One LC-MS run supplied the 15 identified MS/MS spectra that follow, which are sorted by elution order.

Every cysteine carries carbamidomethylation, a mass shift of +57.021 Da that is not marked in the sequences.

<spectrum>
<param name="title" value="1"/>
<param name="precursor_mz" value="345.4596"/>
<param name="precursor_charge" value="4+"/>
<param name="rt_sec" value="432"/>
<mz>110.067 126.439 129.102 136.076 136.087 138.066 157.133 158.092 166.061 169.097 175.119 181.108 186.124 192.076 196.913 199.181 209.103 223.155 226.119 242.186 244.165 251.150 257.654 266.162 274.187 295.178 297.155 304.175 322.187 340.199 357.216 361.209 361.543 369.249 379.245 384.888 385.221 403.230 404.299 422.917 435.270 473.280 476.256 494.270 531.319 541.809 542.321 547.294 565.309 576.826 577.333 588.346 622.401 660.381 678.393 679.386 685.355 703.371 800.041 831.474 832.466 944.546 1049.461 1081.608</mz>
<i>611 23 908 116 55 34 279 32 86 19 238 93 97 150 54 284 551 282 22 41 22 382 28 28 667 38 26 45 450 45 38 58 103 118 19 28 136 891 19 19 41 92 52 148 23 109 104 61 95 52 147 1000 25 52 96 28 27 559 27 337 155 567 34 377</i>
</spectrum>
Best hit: ILAHLKDGKEVR
Chance of being right: 99%
Formula: C61H107N19O17 | Protein: Obg-like ATPase 1 (SMACR_04940, A0A8S8ZFH1) | Taxon: Sordaria macrospora
Peak annotations: 175.119 = y1; 274.187 = y2; 403.230 = y3; 531.319 = y4; 266.162 = y4++; 588.346 = y5; 703.371 = y6; 831.474 = y7; 944.546 = y8; 1081.608 = y9; 361.209 = y9+++; 576.826 = y10++; 384.888 = y10+++; 435.270 = b4; 158.092 = y1-NH3; 385.221 = y3-H2O; 257.654 = y4-NH3++; 685.355 = y6-H2O; 199.181 = a2; 181.108 = int(AH-CO); 186.124 = int(GK); 209.103 = int(AH); 223.155 = int(HL-CO); 242.186 = int(LK); 251.150 = int(HL); 322.187 = int(LAH); 379.245 = int(HLK); 494.270 = int(HLKD)

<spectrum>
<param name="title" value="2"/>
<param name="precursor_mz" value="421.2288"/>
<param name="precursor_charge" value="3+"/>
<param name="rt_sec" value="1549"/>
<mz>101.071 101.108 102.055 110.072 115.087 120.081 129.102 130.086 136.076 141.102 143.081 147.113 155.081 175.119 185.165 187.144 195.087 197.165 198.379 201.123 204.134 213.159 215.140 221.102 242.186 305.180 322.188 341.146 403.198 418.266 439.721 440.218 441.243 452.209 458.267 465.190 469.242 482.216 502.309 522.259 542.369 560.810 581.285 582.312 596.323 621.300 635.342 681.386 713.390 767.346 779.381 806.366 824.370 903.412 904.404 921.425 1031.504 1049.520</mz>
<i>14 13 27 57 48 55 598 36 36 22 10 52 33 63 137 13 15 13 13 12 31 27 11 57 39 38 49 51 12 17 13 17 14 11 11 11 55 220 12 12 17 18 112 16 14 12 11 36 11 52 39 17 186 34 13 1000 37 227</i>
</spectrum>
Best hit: VLKPGGEVCFR
Chance of being right: 99%
Formula: C56H92N16O15S | Protein: tRNA N(3)-methylcytidine methyltransferase (SMACR_08355, A0A8S8ZM96) | Taxon: Sordaria macrospora
Peak annotations: 175.119 = y1; 322.188 = y2; 482.216 = y3; 581.285 = y4; 767.346 = y6; 824.370 = y7; 921.425 = y8; 1049.520 = y9; 213.159 = b2; 681.386 = b7; 465.190 = y3-NH3; 806.366 = y7-H2O; 903.412 = y8-H2O; 904.404 = y8-NH3; 452.209 = y8-H2O++; 1031.504 = y9-H2O; 185.165 = a2; 155.081 = int(PG); 242.186 = int(LK); 341.146 = int(PGGE); 101.108 = K immonium; 102.055 = E immonium; 120.081 = F immonium

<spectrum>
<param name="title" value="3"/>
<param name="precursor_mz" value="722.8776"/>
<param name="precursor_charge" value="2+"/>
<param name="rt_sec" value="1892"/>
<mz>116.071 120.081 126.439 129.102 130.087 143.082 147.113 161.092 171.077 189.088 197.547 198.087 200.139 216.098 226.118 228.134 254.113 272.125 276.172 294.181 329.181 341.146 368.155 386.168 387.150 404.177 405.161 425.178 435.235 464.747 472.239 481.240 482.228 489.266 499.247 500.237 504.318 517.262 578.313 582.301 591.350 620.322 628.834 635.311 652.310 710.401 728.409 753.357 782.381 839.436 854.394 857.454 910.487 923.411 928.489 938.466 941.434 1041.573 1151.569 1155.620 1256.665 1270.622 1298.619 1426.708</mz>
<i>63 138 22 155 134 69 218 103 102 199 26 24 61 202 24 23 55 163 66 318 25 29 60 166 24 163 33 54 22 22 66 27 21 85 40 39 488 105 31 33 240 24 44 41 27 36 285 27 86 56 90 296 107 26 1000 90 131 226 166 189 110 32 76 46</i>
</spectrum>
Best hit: STTNIAEHSPLFK
Chance of being right: 99%
Formula: C64H101N17O21 | Protein: glucokinase (SMACR_01265, A0A8S8ZXR2) | Taxon: Sordaria macrospora
Peak annotations: 147.113 = y1; 294.181 = y2; 504.318 = y4; 591.350 = y5; 728.409 = y6; 857.454 = y7; 928.489 = y8; 464.747 = y8++; 1041.573 = y9; 1155.620 = y10; 578.313 = y10++; 1256.665 = y11; 628.834 = y11++; 189.088 = b2; 404.177 = b4; 517.262 = b5; 854.394 = b8; 941.434 = b9; 1151.569 = b11; 129.102 = y1-H2O; 130.087 = y1-NH3; 276.172 = y2-H2O; 710.401 = y6-H2O; 839.436 = y7-H2O; 910.487 = y8-H2O; 620.322 = y11-NH3++; 171.077 = b2-H2O; 272.125 = b3-H2O; 386.168 = b4-H2O; 387.150 = b4-NH3; 499.247 = b5-H2O; 500.237 = b5-NH3; 161.092 = a2; 489.266 = a5; 198.087 = int(TN-H2O); 200.139 = int(NI-CO); 216.098 = int(TN); 228.134 = int(NI); 329.181 = int(TNI); 425.178 = int(AEHS); 435.235 = int(HSPL); 120.081 = F immonium

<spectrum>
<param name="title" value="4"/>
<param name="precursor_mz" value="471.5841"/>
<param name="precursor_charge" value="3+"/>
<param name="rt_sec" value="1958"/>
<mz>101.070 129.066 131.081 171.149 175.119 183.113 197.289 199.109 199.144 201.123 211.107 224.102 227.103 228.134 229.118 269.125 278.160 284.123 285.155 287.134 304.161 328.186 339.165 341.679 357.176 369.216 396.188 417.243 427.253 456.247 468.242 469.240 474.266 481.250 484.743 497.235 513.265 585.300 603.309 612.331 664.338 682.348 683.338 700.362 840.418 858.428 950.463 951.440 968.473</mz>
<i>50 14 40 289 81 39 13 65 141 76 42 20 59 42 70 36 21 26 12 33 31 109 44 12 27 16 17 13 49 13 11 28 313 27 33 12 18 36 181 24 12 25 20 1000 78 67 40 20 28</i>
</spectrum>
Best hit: VVEVQGTPEGIER
Chance of being right: 99%
Formula: C60H101N17O22 | Protein: K Homology domain-containing protein (SMACR_00067, A0A8S8ZHL5) | Taxon: Sordaria macrospora
Peak annotations: 175.119 = y1; 304.161 = y2; 417.243 = y3; 474.266 = y4; 603.309 = y5; 700.362 = y6; 858.428 = y8; 199.144 = b2; 328.186 = b3; 427.253 = b4; 612.331 = b6; 287.134 = y2-NH3; 585.300 = y5-H2O; 682.348 = y6-H2O; 683.338 = y6-NH3; 341.679 = y6-H2O++; 840.418 = y8-H2O; 968.473 = y9-H2O; 484.743 = y9-H2O++; 171.149 = a2; 199.109 = int(TP); 201.123 = int(VE-CO); 211.107 = int(VE-H2O); 227.103 = int(PE); 228.134 = int(VQ); 229.118 = int(VE); 284.123 = int(PEG); 285.155 = int(VQG); 339.165 = int(EVQ-H2O); 357.176 = int(EVQ); 456.247 = int(VEVQ); 101.070 = Q immonium

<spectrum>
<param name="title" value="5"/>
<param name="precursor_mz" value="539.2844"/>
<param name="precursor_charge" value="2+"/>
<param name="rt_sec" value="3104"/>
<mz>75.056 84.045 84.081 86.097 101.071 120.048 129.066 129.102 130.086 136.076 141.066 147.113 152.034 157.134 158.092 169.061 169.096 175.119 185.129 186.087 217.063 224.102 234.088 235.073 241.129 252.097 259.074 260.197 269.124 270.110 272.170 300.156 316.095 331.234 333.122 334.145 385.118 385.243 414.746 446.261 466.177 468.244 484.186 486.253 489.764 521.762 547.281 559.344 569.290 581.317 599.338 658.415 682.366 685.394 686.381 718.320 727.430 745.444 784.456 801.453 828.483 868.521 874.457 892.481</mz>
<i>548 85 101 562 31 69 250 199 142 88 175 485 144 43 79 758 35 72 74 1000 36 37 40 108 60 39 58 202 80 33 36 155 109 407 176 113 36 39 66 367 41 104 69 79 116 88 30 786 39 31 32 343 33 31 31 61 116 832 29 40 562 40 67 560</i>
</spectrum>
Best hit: GQM[+15.9949]SVLDALK
Chance of being right: 99%
Formula: C45H80N12O16S | Protein: 40S ribosomal protein S12 (SMACR_02194, A0A8S8ZUY9) | Taxon: Sordaria macrospora
Peak annotations: 147.113 = y1; 260.197 = y2; 331.234 = y3; 446.261 = y4; 559.344 = y5; 658.415 = y6; 745.444 = y7; 892.481 = y8; 186.087 = b2; 333.122 = b3; 129.102 = y1-H2O; 130.086 = y1-NH3; 727.430 = y7-H2O; 828.483 = y8-CH4SO; 169.061 = b2-NH3; 269.124 = b3-CH4SO; 316.095 = b3-NH3; 158.092 = a2; 157.134 = int(AL-CO); 185.129 = int(AL); 217.063 = int(M[+15.9949]S-H2O); 235.073 = int(M[+15.9949]S); 300.156 = int(LDA); 334.145 = int(M[+15.9949]SV); 84.045 = Q-NH3 immonium; 84.081 = K-NH3 immonium; 86.097 = L/I immonium; 101.071 = Q immonium

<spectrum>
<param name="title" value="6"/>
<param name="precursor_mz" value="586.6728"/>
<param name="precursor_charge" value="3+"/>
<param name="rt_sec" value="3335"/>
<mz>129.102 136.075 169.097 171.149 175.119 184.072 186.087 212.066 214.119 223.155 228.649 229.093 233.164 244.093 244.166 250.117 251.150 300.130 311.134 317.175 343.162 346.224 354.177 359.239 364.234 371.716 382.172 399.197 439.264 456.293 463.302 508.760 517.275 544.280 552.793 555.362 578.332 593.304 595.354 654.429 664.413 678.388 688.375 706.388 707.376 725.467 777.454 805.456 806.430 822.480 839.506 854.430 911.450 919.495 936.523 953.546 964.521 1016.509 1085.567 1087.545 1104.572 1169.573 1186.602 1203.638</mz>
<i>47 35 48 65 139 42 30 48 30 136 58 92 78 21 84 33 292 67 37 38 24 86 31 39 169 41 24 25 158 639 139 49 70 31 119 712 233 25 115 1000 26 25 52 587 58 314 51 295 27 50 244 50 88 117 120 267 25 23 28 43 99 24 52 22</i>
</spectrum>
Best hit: HLIVDQVNNAVVPAIR
Chance of being right: 99%
Formula: C78H132N24O22 | Protein: EDC4-like protein pdc1 beta-propeller domain-containing protein (SMACR_04128, A0A8S8ZG54) | Taxon: Sordaria macrospora
Peak annotations: 175.119 = y1; 359.239 = y3; 456.293 = y4; 228.649 = y4++; 555.362 = y5; 654.429 = y6; 725.467 = y7; 839.506 = y8; 953.546 = y9; 251.150 = b2; 364.234 = b3; 463.302 = b4; 578.332 = b5; 706.388 = b6; 805.456 = b7; 919.495 = b8; 517.275 = b9++; 1104.572 = b10; 552.793 = b10++; 1203.638 = b11; 439.264 = y4-NH3; 822.480 = y8-NH3; 936.523 = y9-NH3; 346.224 = b3-H2O; 688.375 = b6-H2O; 1016.509 = b9-NH3; 508.760 = b9-NH3++; 1087.545 = b10-NH3; 544.280 = b10-NH3++; 223.155 = a2; 169.097 = int(PA); 186.087 = int(NA); 214.119 = int(VN); 229.093 = int(NN); 244.093 = int(DQ); 300.130 = int(NNA); 343.162 = int(VDQ); 399.197 = int(VNNA)

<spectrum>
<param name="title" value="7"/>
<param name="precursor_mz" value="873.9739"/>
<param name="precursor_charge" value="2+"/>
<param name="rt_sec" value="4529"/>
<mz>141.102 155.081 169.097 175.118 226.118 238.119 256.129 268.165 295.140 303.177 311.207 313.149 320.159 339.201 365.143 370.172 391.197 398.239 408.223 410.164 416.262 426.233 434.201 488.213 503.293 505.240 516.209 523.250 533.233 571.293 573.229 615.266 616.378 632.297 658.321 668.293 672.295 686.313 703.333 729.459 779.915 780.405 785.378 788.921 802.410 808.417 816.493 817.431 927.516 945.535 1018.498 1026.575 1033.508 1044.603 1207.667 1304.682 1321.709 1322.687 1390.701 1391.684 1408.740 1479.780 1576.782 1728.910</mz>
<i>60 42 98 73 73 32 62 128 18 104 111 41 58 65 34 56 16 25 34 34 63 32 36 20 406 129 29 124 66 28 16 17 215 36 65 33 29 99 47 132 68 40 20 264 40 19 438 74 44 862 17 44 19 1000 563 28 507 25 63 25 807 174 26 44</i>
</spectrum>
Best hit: LGPASNYVESLISIQR
Chance of being right: 99%
Formula: C77H127N21O25 | Protein: dynamin GTPase (SMACR_08468, A0A8S8ZH50) | Taxon: Sordaria macrospora
Peak annotations: 175.118 = y1; 303.177 = y2; 416.262 = y3; 503.293 = y4; 616.378 = y5; 729.459 = y6; 816.493 = y7; 945.535 = y8; 1044.603 = y9; 1207.667 = y10; 1321.709 = y11; 1408.740 = y12; 1479.780 = y13; 788.921 = y14++; 817.431 = y15++; 268.165 = b3; 339.201 = b4; 426.233 = b5; 703.333 = b7; 802.410 = b8; 927.516 = y8-H2O; 1304.682 = y11-NH3; 779.915 = y14-H2O++; 780.405 = y14-NH3++; 808.417 = y15-H2O++; 408.223 = b5-H2O; 523.250 = b6-NH3; 686.313 = b7-NH3; 785.378 = b8-NH3; 311.207 = a4; 398.239 = a5; 141.102 = int(PA-CO); 155.081 = int(GP); 169.097 = int(PA); 226.118 = int(GPA); 238.119 = int(PAS-H2O); 256.129 = int(PAS); 313.149 = int(GPAS); 365.143 = int(SNY); 370.172 = int(PASN); 533.233 = int(PASNY)

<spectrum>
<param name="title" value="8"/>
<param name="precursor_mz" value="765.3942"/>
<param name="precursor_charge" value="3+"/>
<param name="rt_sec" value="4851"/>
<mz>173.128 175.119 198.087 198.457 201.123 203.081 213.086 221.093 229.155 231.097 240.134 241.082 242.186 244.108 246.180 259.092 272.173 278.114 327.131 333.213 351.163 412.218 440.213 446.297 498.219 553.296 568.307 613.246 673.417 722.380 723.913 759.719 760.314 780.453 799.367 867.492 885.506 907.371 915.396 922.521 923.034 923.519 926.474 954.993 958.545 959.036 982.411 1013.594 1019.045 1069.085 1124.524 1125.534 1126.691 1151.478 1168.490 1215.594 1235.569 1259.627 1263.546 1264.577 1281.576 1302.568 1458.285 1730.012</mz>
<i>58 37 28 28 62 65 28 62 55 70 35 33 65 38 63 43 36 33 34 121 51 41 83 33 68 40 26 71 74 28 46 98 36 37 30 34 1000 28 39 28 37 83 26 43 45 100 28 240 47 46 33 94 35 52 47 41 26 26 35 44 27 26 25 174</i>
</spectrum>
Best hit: EEKEDFFGWLKPDNLLSVK
Chance of being right: 99%
Formula: C107H160N24O32 | Protein: Arginase (SMACR_03556, A0A8S9A3X1) | Taxon: Sordaria macrospora
Peak annotations: 246.180 = y2; 333.213 = y3; 446.297 = y4; 673.417 = y6; 885.506 = y8; 1013.594 = y9; 1126.691 = y10; 722.380 = y18+++; 259.092 = b2; 982.411 = b8; 1168.490 = b9; 1281.576 = b10; 229.155 = y2-NH3; 867.492 = y8-H2O; 241.082 = b2-H2O; 498.219 = b4-H2O; 613.246 = b5-H2O; 760.314 = b6-H2O; 907.371 = b7-H2O; 1151.478 = b9-NH3; 231.097 = a2; 759.719 = prec-NH3+++; 173.128 = int(LS-CO); 201.123 = int(LS); 213.086 = int(PD); 242.186 = int(LK); 244.108 = int(GW); 327.131 = int(PDN); 440.213 = int(PDNL); 553.296 = int(PDNLL)

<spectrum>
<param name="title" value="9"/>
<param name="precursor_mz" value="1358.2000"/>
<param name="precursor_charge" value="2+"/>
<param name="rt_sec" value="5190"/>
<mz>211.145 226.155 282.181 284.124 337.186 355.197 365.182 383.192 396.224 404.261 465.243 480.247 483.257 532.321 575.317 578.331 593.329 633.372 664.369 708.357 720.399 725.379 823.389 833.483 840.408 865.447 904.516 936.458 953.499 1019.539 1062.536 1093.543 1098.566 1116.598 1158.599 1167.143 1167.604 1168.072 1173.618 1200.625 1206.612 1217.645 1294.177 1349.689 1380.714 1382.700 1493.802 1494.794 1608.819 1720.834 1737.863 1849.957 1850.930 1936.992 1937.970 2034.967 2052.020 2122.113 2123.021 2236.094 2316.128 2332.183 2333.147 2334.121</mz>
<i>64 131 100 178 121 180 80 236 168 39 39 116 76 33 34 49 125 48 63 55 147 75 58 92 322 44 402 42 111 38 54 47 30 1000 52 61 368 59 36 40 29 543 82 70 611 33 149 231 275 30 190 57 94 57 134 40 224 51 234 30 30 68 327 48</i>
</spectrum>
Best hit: [+42.0106]-SGPVPIANSLEDIYTPDALSTQTKR
Chance of being right: 99%
Formula: C118H191N31O42 | Protein: Galactokinase (SMACR_03772, A0A8S8ZGU7) | Taxon: Sordaria macrospora
Peak annotations: 404.261 = y3; 532.321 = y4; 633.372 = y5; 720.399 = y6; 833.483 = y7; 904.516 = y8; 1019.539 = y9; 1116.598 = y10; 1217.645 = y11; 1380.714 = y12; 1493.802 = y13; 1608.819 = y14; 1737.863 = y15; 1850.930 = y16; 1937.970 = y17; 2052.020 = y18; 284.124 = b3; 383.192 = b4; 480.247 = b5; 593.329 = b6; 664.369 = b7; 865.447 = b9; 1200.625 = y11-NH3; 1720.834 = y15-NH3; 2034.967 = y18-NH3; 1158.599 = y21-NH3++; 365.182 = b4-H2O; 575.317 = b6-H2O; 355.197 = a4; 1349.689 = prec-NH3++; 211.145 = int(PI); 282.181 = int(PIA); 396.224 = int(PIAN); 483.257 = int(PIANS); 1494.794 = y13 M+1

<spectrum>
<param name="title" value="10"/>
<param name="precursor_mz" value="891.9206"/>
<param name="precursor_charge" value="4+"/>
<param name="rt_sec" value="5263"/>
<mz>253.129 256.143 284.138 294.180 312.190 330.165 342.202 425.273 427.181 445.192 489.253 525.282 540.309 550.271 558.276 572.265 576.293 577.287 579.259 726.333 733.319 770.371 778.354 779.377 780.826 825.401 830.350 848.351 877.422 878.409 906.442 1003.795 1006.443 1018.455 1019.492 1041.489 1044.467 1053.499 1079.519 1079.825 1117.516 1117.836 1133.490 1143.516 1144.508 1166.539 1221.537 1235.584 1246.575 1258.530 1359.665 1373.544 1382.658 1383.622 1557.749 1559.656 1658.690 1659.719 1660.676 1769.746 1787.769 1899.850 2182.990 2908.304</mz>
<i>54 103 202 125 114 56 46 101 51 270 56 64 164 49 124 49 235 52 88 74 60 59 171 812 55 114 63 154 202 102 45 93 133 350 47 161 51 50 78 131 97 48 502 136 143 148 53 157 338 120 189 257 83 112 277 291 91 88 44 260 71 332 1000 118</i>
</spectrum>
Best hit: TDLDLVANHQQFPWIQVWDDHEVSDNTWR
Chance of being right: 99%
Formula: C160H226N44O50 | Protein: Alkaline phosphatase (SMACR_03596, A0A8S9A3T7) | Taxon: Sordaria macrospora
Peak annotations: 576.293 = y4; 778.354 = y6; 877.422 = y7; 1006.443 = y8; 1143.516 = y9; 572.265 = y9++; 1258.530 = y10; 1559.656 = y12; 1658.690 = y13; 1899.850 = y15; 2182.990 = y17; 2908.304 = y23; 330.165 = b3; 445.192 = b4; 558.276 = b5; 1235.584 = b11; 1382.658 = b12; 1769.746 = y14-NH3; 427.181 = b4-H2O; 825.401 = b8-NH3; 256.143 = int(PW-CO); 284.138 = int(PW); 342.202 = int(LDL); 525.282 = int(PWIQ)

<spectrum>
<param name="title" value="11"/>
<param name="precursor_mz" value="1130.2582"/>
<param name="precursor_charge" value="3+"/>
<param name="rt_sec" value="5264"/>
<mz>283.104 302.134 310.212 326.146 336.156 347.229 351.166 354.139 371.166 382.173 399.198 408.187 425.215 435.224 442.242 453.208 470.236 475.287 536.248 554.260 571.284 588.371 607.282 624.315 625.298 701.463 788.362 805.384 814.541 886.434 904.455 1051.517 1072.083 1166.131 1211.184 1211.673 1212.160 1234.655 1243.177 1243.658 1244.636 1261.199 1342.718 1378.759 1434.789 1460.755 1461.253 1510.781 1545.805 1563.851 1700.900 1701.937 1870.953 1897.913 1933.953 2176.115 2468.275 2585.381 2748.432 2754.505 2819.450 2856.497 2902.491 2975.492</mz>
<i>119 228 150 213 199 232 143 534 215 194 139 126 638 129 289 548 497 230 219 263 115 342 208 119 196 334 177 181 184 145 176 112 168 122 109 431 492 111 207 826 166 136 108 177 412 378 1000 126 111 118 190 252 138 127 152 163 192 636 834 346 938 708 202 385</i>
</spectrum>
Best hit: AGAGNVTAYVPVILESM[+15.9949]HQGGNTQYLLLQSIK
Chance of being right: 90%
Formula: C150H242N40O47S | Protein: TATA-binding protein interacting (TIP20) domain-containing protein (SMACR_07972, A0A8S8ZMD9) | Taxon: Sordaria macrospora
Peak annotations: 347.229 = y3; 475.287 = y4; 588.371 = y5; 701.463 = y6; 814.541 = y7; 1434.789 = y13; 2176.115 = y19; 371.166 = b5; 470.236 = b6; 571.284 = b7; 805.384 = b9; 904.455 = b10; 2468.275 = y22-NH3; 1234.655 = y22-NH3++; 2902.491 = y26-NH3; 354.139 = b5-NH3; 453.208 = b6-NH3; 554.260 = b7-NH3; 624.315 = b8-H2O; 625.298 = b8-NH3; 788.362 = b9-NH3; 886.434 = b10-H2O; 442.242 = a6; 310.212 = int(PVI); 336.156 = int(TAY); 435.224 = int(VTAY)

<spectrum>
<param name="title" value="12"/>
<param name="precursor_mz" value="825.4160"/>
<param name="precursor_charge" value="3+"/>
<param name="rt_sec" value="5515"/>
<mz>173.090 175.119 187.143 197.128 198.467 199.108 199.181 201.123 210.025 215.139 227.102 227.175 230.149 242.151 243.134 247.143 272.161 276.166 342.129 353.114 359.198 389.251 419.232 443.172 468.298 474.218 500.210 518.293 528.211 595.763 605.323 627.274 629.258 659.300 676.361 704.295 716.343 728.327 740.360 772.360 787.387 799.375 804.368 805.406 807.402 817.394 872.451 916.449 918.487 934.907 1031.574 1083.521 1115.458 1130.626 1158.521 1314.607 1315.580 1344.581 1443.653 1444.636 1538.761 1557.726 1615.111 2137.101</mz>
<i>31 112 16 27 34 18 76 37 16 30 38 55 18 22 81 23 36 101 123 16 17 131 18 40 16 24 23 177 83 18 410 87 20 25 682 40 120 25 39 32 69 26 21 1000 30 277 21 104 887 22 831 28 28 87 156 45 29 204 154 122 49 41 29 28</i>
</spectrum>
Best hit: TKEDLETPEDWVLLEASELTR
Chance of being right: 99%
Formula: C108H172N26O40 | Protein: Nucleoporin Nup159/Nup146 N-terminal domain-containing protein (SMACR_04904, A0A8S8ZPS7) | Taxon: Sordaria macrospora
Peak annotations: 175.119 = y1; 276.166 = y2; 389.251 = y3; 518.293 = y4; 605.323 = y5; 676.361 = y6; 805.406 = y7; 918.487 = y8; 1031.574 = y9; 1130.626 = y10; 230.149 = b2; 359.198 = b3; 474.218 = b4; 716.343 = b6; 817.394 = b7; 1158.521 = b10; 1344.581 = b11; 1443.653 = b12; 787.387 = y7-H2O; 799.375 = b7-H2O; 1538.761 = b13-H2O; 187.143 = int(LT-CO); 197.128 = int(LT-H2O); 199.108 = int(TP); 199.181 = int(LL-CO); 215.139 = int(LT); 227.102 = int(PE); 227.175 = int(LL); 243.134 = int(LE); 342.129 = int(PED); 528.211 = int(PEDW); 627.274 = int(PEDWV); 740.360 = int(PEDWVL)

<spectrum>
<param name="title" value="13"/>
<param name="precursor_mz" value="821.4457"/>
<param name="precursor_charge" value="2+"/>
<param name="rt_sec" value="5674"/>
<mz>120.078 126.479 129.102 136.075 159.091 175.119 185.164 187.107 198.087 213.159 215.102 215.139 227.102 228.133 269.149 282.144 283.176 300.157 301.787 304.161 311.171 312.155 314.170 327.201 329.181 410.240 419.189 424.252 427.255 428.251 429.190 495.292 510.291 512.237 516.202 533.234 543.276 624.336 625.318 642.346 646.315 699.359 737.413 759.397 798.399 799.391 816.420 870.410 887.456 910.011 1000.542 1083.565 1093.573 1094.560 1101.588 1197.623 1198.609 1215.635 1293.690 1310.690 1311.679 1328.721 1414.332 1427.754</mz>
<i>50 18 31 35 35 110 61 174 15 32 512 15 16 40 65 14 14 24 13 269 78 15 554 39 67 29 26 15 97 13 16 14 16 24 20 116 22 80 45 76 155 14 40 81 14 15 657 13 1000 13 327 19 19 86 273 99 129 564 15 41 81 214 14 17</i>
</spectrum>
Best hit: DVVINTIAGLINDER
Chance of being right: 99%
Formula: C70H120N20O25 | Protein: THUMP domain-containing protein (SMACR_03500, A0A8S8ZJ91) | Taxon: Sordaria macrospora
Peak annotations: 175.119 = y1; 304.161 = y2; 419.189 = y3; 533.234 = y4; 646.315 = y5; 759.397 = y6; 816.420 = y7; 887.456 = y8; 1000.542 = y9; 1101.588 = y10; 1215.635 = y11; 1328.721 = y12; 215.102 = b2; 314.170 = b3; 427.255 = b4; 642.346 = b6; 516.202 = y4-NH3; 799.391 = y7-NH3; 1197.623 = y11-H2O; 1198.609 = y11-NH3; 1311.679 = y12-NH3; 624.336 = b6-H2O; 625.318 = b6-NH3; 737.413 = b7-H2O; 187.107 = a2; 185.164 = int(VI-CO); 213.159 = int(VI); 215.139 = int(TI); 228.133 = int(IN); 311.171 = int(INT-H2O); 327.201 = int(VIN); 329.181 = int(INT); 428.251 = int(VINT)

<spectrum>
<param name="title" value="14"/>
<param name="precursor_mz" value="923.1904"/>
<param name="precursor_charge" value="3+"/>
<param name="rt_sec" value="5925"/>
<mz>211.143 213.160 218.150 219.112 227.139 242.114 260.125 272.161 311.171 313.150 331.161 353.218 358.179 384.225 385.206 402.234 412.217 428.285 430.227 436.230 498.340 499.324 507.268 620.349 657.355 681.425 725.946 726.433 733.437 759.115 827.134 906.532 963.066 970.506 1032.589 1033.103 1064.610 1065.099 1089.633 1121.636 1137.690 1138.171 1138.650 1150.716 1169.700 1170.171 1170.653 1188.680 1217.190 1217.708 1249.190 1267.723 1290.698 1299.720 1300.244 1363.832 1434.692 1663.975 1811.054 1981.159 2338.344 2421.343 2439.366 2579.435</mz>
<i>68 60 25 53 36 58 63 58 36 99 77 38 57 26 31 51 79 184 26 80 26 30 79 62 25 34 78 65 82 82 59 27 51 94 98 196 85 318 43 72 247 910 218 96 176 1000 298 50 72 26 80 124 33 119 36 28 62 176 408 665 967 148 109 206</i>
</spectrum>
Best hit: AVTGTPIM[+15.9949]GLFNVSGRPLTELVPLIR
Chance of being right: 90%
Formula: C125H211N33O35S | Protein: Alpha-galactosidase (SMACR_05810, A0A8S8ZLT1) | Taxon: Sordaria macrospora
Peak annotations: 498.340 = y4; 1150.716 = y10; 1363.832 = y12; 725.946 = y13++; 1663.975 = y15; 1811.054 = y16; 1981.159 = y18; 1064.610 = y19++; 2338.344 = y21; 2439.366 = y22; 272.161 = b3; 430.227 = b5; 2421.343 = y22-H2O; 2579.435 = y24-H2O; 1290.698 = y24-NH3++; 311.171 = b4-H2O; 412.217 = b5-H2O; 402.234 = a5; 242.114 = int(TGT-H2O); 260.125 = int(TGT); 358.179 = int(PIM[+15.9949])

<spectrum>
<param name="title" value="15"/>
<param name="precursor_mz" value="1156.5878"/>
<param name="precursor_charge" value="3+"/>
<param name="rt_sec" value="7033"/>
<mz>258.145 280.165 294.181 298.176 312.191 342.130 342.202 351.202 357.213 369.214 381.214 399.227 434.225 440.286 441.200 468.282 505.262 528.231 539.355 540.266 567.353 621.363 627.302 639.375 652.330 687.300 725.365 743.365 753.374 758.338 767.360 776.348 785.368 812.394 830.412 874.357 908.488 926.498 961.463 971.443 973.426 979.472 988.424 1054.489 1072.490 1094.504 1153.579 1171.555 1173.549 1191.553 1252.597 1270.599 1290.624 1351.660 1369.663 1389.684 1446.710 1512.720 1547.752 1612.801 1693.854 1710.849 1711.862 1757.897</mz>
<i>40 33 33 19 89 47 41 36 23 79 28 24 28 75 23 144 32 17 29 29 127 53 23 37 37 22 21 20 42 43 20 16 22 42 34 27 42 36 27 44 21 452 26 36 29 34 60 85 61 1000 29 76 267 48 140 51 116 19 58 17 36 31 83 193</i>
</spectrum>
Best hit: DIIPTVTWGTSPEDVVPITGVVPDPETFATEGK
Chance of being right: 99%
Formula: C157H243N35O53 | Protein: 3-isopropylmalate dehydratase (SMACR_01760, A0A8S8ZY95) | Taxon: Sordaria macrospora
Peak annotations: 434.225 = y4; 505.262 = y5; 652.330 = y6; 753.374 = y7; 979.472 = y9; 1094.504 = y10; 1191.553 = y11; 1290.624 = y12; 1389.684 = y13; 1446.710 = y14; 1547.752 = y15; 1757.897 = y17; 342.202 = b3; 639.375 = b6; 926.498 = b8; 1512.720 = b14; 1710.849 = b16; 961.463 = y9-H2O; 1173.549 = y11-H2O; 621.363 = b6-H2O; 908.488 = b8-H2O; 1153.579 = b11-H2O; 258.145 = int(TGV); 280.165 = int(PTV-H2O); 294.181 = int(IPT-H2O); 298.176 = int(PTV); 312.191 = int(IPT); 342.130 = int(PED); 357.213 = int(TGVV); 369.214 = int(PITG); 441.200 = int(PEDV); 468.282 = int(PITGV); 540.266 = int(PEDVV); 567.353 = int(PITGVV); 687.300 = int(PDPETF)

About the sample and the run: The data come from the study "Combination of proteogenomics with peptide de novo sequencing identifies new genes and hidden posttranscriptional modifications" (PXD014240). Species: Sordaria macrospora. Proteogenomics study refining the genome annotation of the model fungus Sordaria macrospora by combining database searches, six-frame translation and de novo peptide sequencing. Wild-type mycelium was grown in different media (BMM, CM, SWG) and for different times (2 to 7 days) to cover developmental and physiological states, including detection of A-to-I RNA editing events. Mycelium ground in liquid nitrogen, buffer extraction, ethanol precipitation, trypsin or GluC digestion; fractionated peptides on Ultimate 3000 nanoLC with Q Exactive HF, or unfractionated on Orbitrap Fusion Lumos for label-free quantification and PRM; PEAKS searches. Sample details: strain: R19027 (wild type); genotype: wild type; genome: PRJNA391581; material: mycelium; time: 7 days; medium: BMM liquid medium; method: trypsin digestion, pH 8. Cleaved with trypsin.